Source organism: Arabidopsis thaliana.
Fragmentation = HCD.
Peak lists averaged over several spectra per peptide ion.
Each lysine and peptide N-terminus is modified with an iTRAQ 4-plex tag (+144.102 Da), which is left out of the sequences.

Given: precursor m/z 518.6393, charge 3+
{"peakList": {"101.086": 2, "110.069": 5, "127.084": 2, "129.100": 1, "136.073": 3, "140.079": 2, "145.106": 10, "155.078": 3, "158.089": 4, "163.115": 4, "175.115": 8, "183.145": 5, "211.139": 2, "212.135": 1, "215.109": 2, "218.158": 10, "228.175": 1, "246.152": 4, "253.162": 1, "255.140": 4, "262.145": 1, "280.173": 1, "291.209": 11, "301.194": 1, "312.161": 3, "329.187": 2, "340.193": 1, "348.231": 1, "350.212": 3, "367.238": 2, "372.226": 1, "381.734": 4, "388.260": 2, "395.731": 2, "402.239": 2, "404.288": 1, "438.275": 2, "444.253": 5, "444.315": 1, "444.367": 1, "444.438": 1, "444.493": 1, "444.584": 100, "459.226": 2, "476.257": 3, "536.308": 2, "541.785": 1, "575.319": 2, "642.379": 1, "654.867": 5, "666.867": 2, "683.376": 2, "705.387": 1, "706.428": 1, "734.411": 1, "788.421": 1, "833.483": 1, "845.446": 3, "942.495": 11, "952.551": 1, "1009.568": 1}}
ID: TPLRPGGGVVFGPR
ID confidence: almost certain, 99%
Mods: only the fixed ones | Matched intensity: 27% | Protein: Large ribosomal subunit protein uL4c (RPL4, O50061) | Location: 130-143 | Organism: Arabidopsis thaliana | Residues the ladder does not order: P2-R4, G7-V9, G12-P13
Peaks accounted for:
ion	m/z
whole tag	145.106
y1-NH3	158.089
y1	175.115
a1	218.158
b1	246.152
y2-NH3	255.140
y3-NH3	312.161
y3	329.187
internal PLR	367.238
b3-H2O	438.275
y4-NH3	459.226
y4	476.257
y5	575.319
y13 2+	654.867
y8	788.421
y9	845.446
y10	942.495